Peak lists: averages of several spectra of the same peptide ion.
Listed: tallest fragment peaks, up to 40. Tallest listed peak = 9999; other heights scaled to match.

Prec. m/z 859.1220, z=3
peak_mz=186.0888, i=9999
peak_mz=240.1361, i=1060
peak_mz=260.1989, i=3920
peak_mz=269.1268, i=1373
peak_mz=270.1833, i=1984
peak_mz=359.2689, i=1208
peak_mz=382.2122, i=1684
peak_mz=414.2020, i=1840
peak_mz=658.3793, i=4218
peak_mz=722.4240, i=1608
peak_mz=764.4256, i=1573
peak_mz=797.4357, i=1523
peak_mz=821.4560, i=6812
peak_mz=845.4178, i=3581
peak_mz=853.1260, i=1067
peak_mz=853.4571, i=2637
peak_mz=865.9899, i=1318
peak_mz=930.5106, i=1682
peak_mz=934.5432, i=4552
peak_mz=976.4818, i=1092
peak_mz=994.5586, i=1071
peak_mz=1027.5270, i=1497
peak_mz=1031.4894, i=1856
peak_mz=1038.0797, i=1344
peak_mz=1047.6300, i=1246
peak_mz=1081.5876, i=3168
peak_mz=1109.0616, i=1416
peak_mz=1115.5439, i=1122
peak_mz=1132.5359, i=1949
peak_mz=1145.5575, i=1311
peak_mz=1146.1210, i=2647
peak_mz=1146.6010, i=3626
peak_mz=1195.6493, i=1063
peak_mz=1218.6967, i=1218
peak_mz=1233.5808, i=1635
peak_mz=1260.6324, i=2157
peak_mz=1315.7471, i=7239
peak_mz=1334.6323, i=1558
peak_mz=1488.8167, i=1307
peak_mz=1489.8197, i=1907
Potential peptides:
* ANVESSKEWTKPGNLIGNGAYVLK	0.99
Modifications: none; Elemental formula: C115H183N31O36; Intensity explained: 77%
Fragment assignments:
m/z 186.0888: b2
m/z 260.1989: y2
m/z 269.1268: int PGN
m/z 359.2689: y3
m/z 382.2122: int PGNL
m/z 414.2020: b4
m/z 658.3793: y13²⁺
m/z 722.4240: y14²⁺
m/z 797.4357: y22³⁺
m/z 821.4560: y8
m/z 853.1260: parent-H2O³⁺
m/z 853.4571: parent-NH3³⁺
m/z 865.9899: y16²⁺
m/z 930.5106: y17²⁺
m/z 934.5432: y9
m/z 994.5586: y18²⁺
m/z 1027.5270: b20²⁺
m/z 1031.4894: b9
m/z 1038.0797: y19²⁺
m/z 1047.6300: y10
m/z 1081.5876: y20²⁺
m/z 1109.0616: b21²⁺
m/z 1132.5359: b10
m/z 1146.1210: y21²⁺
m/z 1195.6493: y22²⁺
m/z 1218.6967: y12
m/z 1260.6324: b11
m/z 1315.7471: y13

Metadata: Organism(s): Escherichia coli. How were the ions fragmented? By HCD.